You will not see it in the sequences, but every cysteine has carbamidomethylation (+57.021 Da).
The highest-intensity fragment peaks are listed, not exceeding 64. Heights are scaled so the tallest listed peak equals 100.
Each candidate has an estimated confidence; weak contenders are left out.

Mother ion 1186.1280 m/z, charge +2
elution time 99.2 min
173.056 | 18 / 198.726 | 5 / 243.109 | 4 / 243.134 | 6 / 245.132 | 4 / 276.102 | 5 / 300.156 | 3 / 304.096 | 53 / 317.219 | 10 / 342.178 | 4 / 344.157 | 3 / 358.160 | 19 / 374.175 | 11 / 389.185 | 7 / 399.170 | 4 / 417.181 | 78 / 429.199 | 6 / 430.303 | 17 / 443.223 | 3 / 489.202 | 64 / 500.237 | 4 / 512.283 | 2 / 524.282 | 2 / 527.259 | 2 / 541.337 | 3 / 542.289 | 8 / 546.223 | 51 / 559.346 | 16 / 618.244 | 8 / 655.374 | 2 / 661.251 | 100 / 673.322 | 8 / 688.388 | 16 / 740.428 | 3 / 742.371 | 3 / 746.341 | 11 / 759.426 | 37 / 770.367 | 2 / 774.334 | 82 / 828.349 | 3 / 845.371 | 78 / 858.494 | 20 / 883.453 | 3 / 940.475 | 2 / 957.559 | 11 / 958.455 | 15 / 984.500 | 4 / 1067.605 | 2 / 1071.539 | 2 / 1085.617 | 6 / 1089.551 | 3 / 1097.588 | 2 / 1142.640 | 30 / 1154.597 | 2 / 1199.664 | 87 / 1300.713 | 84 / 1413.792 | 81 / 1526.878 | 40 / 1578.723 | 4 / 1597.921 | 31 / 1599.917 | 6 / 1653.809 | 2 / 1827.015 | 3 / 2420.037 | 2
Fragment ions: y3 317.219; y4 430.303; y5 559.346; y6 688.388; y7 759.426; y8 858.494; y9 957.559; y10 1085.617; y11 1142.640; y12 1199.664; y13 1300.713; y14 1413.792; y15 1526.878; y16 1597.921; b1 173.056; b2 304.096; b3 417.181; b4 546.223; b5 661.251; b6 774.334; b7 845.371; b8 958.455; b9 1071.539; y5-H2O 541.337; y10-H2O 1067.605; b3-H2O 399.170; a2 276.102; a3 389.185; a6 746.341; GGQ internal 243.109; LE internal 243.134; ML internal 245.132; DIA internal 300.156; GGQV internal 342.178; TGGQ internal 344.157; LED internal 358.160; MLE internal 374.175; EDIA internal 429.199; MLED internal 489.202
Best match: [+43.0058]-EMLEDIAILTGGQVVAEELGIK - 0.90
Formula: C103H175N25O36S
Mass error: +2.6 ppm
Explained intensity: 93%
Protein: Chaperonin GroEL (groL, A0A0B7GQ81)
Residues: 286-307
Measured neutral mass: 2370.241 Da
Order taken from the database: G20-K22

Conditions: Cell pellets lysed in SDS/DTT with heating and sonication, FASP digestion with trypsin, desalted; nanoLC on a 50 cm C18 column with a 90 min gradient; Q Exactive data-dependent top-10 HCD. Recorded for this sample: organism: Treponema phagedenis; material: cell pellet. Peptides were generated by digestion with trypsin. Mass spectrometer used: Q Exactive.